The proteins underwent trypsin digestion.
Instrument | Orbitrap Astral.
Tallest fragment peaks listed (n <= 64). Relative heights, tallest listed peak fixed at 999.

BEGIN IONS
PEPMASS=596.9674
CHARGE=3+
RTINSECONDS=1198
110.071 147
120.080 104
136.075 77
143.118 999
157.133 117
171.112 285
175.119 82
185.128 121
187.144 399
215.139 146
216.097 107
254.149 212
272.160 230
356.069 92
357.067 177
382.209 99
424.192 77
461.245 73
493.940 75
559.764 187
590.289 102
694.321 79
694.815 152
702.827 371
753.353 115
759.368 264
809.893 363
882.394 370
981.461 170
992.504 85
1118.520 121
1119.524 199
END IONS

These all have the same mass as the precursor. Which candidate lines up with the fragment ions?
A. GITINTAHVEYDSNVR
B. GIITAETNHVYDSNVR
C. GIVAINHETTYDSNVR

Pick A, GITINTAHVEYDSNVR. Match counts for b and y ions: 12 for A, 6 for B and 5 for C.

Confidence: confident, 99%
Peaks accounted for: imm. H 110.071, imm. Y 136.075, a2 143.118, b2 171.112, y1 175.119, int(IT-CO) 187.144, int(IT) 215.139, int(NT) 216.097, b3-H2O 254.149, b3 272.160, int(NTAH) 424.192, y9(2+) 559.764, y5 590.289, y12(2+) 702.827, y6 753.353, y13(2+) 759.368, y14(2+) 809.893, y7 882.394, y8 981.461, y9 1118.520